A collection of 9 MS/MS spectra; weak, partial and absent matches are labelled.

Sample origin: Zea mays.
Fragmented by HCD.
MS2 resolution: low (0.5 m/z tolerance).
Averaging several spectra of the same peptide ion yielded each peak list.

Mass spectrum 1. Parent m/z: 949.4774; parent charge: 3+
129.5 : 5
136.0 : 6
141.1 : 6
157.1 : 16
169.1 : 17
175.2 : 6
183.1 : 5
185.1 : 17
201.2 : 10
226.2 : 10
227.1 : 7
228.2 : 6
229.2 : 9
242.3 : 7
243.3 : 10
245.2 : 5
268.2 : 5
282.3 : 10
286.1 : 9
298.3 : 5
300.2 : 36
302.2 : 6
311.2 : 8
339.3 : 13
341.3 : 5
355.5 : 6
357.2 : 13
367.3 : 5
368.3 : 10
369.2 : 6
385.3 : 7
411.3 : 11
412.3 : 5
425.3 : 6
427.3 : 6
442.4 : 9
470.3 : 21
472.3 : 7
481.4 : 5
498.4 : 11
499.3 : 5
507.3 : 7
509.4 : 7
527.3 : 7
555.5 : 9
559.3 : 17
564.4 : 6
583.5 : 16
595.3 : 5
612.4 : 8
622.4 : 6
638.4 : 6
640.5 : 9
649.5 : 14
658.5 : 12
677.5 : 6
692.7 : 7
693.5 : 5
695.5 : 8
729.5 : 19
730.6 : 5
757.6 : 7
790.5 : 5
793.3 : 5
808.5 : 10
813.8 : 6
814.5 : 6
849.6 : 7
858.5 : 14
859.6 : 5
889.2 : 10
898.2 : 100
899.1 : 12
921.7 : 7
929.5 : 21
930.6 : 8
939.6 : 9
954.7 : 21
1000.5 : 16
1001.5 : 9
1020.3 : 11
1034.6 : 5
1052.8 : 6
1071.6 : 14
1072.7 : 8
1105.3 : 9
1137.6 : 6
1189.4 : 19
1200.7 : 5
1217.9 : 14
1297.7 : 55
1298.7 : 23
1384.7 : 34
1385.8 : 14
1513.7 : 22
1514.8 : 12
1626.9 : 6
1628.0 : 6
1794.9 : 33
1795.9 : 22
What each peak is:
- y17^2, 898.2
- y12, 1297.7
- b3, 300.2
- y13, 1384.7
- y17, 1794.9
- y12 M+1, 1298.7
- y14, 1513.7
- y17 M+1, 1795.9
- y8, 929.5
- y18^2, 954.7
- b5, 470.3
- y6, 729.5
- y23^2, 1189.4
- b2, 185.1
- y4, 559.3
- y9, 1000.5
- a2 or y1-18, 157.1
- y13 M+1, 1385.8
- y24^2, 1217.9
- y12^2, 649.5
- y7, 858.5
- y10, 1071.6
- y5, 658.5
- y14 M+1, 1514.8
- y19^2, 1020.3
- b3-18, 282.3
- b9, 808.5
- y21^2, 1105.3
- b10, 939.6
- a5, 442.4
- y9 M+1, 1001.5
- y8 M+1, 930.6
- b8, 695.5
- y10 M+1, 1072.7
- y3, 472.3
- y16^2, 849.6
- y14^2, 757.6
- b10-18, 921.7
- a4, 385.3
- y15, 1626.9
- b11, 1052.8
- b7, 638.4
- y15 M+1, 1628.0
- y1, 175.2
- b8-18, 677.5
- y6 M+1, 730.6
- b11-18, 1034.6
- b9-18, 790.5
- y11, 1200.7
- y7 M+1, 859.6
Hits:
1. ALDLGPAGLMLPAIESPEAAAEAVSHC(cam)R 0.99

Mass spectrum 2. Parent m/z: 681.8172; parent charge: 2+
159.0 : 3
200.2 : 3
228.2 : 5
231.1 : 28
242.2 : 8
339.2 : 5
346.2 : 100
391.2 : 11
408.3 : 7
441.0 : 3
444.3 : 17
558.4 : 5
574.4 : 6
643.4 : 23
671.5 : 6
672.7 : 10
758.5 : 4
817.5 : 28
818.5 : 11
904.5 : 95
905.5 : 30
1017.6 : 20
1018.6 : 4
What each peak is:
- b3, 346.2
- y8, 904.5
- y8 M+1, 905.5
- y7, 817.5
- b2, 231.1
- y9, 1017.6
- y4, 444.3
- y7 M+1, 818.5
- parent-18^2, 672.7
- y2-18, 242.2
- y6-17, 671.5
- y9 M+1, 1018.6
Hits:
1. DDDLSEEDLALK 0.90

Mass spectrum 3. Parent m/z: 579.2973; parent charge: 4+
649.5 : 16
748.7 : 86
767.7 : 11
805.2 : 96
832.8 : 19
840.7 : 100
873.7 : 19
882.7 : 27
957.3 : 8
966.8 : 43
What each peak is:
- y16^2, 840.7
- y15^2, 805.2
- y14^2 or y21^3, 748.7
- y18^2, 966.8
Hits:
1. AVLVDHALSSGDAEREPSVFSK 0.60

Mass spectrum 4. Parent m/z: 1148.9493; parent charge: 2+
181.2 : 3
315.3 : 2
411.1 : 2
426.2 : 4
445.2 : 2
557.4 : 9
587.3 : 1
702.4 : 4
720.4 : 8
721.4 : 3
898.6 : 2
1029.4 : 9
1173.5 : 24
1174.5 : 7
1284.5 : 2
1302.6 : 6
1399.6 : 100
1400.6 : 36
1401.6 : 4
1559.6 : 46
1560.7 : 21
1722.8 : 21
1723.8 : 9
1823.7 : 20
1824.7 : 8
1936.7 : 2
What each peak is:
- y11, 1399.6
- y12, 1559.6
- y11 M+1, 1400.6
- y9, 1173.5
- y13, 1722.8
- y12 M+1, 1560.7
- y14, 1823.7
- b5-18, 557.4
- y13 M+1, 1723.8
- y7, 1029.4
- b6-18, 720.4
- y14 M+1, 1824.7
- y9 M+1, 1174.5
- y10, 1302.6
- b16, 1936.7
- y10-18, 1284.5
- b7, 898.6
Hits:
1. C(cam)SLLTYC(cam)PEGSTC(cam)C(cam)C(cam)SWR 0.90

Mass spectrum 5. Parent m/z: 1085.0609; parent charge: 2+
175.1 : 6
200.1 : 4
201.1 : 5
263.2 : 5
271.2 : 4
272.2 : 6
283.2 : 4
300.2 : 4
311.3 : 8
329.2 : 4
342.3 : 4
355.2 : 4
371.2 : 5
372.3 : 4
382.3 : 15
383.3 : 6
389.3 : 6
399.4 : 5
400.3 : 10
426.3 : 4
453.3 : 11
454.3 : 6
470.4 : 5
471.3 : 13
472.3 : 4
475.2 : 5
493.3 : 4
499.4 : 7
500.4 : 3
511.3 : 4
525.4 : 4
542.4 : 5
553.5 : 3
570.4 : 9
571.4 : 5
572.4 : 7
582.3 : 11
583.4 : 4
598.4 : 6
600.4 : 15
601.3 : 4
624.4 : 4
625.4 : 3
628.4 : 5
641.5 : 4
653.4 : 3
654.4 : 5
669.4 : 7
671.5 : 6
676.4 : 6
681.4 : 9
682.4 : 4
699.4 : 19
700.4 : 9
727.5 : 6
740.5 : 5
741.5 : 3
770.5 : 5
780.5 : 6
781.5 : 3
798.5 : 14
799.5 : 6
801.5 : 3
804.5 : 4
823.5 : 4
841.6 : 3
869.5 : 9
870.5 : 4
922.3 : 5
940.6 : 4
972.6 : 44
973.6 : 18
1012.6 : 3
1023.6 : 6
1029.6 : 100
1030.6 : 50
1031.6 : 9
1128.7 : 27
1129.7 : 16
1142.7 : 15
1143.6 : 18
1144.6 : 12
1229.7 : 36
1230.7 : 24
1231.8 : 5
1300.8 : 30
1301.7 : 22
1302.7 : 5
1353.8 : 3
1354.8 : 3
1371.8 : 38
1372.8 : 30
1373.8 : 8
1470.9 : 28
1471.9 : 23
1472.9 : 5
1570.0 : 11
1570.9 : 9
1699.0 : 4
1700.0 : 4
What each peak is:
- y10, 1029.6
- y10 M+1, 1030.6
- y9, 972.6
- y14, 1371.8
- y12, 1229.7
- y14 M+1, 1372.8
- y13, 1300.8
- y15, 1470.9
- y11, 1128.7
- y12 M+1, 1230.7
- y15 M+1, 1471.9
- y13 M+1, 1301.7
- b8, 699.4
- y9 M+1, 973.6
- y11 M+1, 1129.7
- b7, 600.4
- b5-18, 382.3
- b9, 798.5
- b6, 471.3
- b6-18, 453.3
- b7-18, 582.3
- y16, 1570.0
- b5, 400.3
- y16 M+1, 1570.9
- b8 M+1, 700.4
- b8-18, 681.4
- b10, 869.5
- b4-18, 311.3
- y6, 676.4
- b9-18, 780.5
- b9 M+1, 799.5
- y1, 175.1
- a8, 671.5
- y3, 389.3
- b12-18, 1023.6
- a9, 770.5
- b2, 201.1
- y3-18, 371.2
- b11, 940.6
- y17, 1699.0
- y17 M+1, 1700.0
- b6 M+1, 472.3
- b10 M+1, 870.5
- y2-17, 271.2
- b7 M+1, 601.3
- y7, 804.5
- b4, 329.2
- y14-17, 1354.8
- a10, 841.6
- y10-17, 1012.6
- y14-18, 1353.8
Hits:
1. EAGAAAEVVAATVGPAQSAETLR 0.99

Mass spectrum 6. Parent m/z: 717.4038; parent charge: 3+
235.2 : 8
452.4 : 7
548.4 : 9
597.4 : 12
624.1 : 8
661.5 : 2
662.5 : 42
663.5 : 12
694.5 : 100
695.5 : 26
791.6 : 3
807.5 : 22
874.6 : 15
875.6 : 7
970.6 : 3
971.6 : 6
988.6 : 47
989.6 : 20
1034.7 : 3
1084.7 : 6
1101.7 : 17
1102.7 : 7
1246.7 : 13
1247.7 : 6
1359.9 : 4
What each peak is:
- y6, 694.5
- y6 M+1, 695.5
- y7, 807.5
- y11, 1246.7
- y5, 597.4
- b5-17, 548.4
- y11^2, 624.1
- y11 M+1, 1247.7
- y12, 1359.9
- y9, 1034.7
- b7, 791.6
- b6-17, 661.5
Hits:
1. EIPPQLILPDNILPHNAQK 0.90

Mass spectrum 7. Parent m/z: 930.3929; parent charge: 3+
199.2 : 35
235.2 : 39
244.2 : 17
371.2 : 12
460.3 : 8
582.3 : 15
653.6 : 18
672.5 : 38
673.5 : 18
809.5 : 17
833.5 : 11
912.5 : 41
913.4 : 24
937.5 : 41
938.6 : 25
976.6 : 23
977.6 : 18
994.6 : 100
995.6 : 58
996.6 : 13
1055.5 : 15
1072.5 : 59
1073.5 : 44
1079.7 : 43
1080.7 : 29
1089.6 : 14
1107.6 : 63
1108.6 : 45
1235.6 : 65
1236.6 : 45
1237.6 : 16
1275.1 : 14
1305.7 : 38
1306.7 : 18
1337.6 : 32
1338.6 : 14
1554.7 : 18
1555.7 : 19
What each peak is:
- b8, 994.6
- y10 or b10, 1235.6
- b9, 1107.6
- y9, 1072.5
- b8 M+1, 995.6
- b9 M+1, 1108.6
- y9 M+1, 1073.5
- y8, 912.5
- b7, 937.5
- b7 M+1, 938.6
- y8 M+1, 913.4
- b8-18, 976.6
- y13 or b13, 1554.7
- b8-18 M+1, 977.6
- y2-18, 244.2
- y9-17, 1055.5
- b9-18, 1089.6
- b7-18^2, 460.3
Hits:
1. EFRDLFEGIQSMTYC(cam)C(cam)GNFGDDK 0.90

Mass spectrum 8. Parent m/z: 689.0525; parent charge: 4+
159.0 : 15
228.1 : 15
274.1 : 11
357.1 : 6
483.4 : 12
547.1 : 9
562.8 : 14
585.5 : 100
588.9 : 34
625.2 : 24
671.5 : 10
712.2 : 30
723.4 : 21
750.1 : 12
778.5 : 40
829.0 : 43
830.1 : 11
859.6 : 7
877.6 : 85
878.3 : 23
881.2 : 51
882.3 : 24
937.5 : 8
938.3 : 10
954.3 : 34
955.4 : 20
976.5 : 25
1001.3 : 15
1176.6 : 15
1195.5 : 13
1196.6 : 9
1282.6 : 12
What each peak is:
- y17^3, 585.5
- y17^2, 877.6
- b10-18, 881.2
- y16^2, 829.0
- y15^2, 778.5
- y8, 954.3
- y6, 712.2
- y5, 625.2
- b10-18 M+1, 882.3
- y8 M+1, 955.4
- b3-18, 228.1
- b2, 159.0
- y10^2, 562.8
- y11, 1195.5
- y14^2 or b24-18^3, 750.1
- y12, 1282.6
- y20^3, 671.5
- y11 M+1, 1196.6
- y8-17, 937.5
- y26-18^3, 859.6
Hits:
1. ASSAGHDDASTPTGDTSAGLNQSHDEPK 0.90

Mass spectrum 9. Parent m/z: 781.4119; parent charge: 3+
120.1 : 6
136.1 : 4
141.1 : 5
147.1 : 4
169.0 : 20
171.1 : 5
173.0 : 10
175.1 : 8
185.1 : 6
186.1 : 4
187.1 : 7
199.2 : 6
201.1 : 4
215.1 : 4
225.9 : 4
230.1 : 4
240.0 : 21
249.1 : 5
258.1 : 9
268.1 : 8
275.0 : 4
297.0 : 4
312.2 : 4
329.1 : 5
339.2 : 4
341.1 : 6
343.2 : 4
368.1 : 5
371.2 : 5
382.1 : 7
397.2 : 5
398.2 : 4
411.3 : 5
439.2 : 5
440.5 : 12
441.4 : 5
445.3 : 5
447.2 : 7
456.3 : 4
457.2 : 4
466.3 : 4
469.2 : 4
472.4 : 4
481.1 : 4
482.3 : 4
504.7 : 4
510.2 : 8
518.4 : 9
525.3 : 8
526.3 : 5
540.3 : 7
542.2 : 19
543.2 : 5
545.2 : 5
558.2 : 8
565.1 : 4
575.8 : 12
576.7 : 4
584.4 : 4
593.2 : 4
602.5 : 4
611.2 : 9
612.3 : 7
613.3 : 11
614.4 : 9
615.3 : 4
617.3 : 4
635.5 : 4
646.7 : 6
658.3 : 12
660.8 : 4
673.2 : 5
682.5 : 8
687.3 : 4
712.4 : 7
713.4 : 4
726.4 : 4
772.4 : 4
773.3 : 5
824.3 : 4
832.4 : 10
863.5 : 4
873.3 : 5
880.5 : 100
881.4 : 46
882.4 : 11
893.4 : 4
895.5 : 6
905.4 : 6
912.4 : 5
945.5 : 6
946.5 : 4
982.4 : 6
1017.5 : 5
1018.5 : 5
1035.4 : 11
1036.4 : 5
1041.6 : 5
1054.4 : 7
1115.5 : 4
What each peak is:
- y10, 880.5
- y10 M+1, 881.4
- b3, 240.0
- y6, 542.2
- b15^2, 575.8
- y7, 613.3
- b14-18, 1035.4
- b16^2, 611.2
- b14-18^2, 518.4
- b7, 510.2
- y1, 175.1
- b5, 382.1
- y8, 712.4
- b13, 982.4
- b6, 439.2
- y6 M+1, 543.2
- y4-17, 371.2
- y5, 445.3
- b14-18 M+1, 1036.4
- b11, 824.3
- y10-17, 863.5
Hits:
1. AAPAAGAGGEAASAPAAAVPAVAPGAAAR 0.99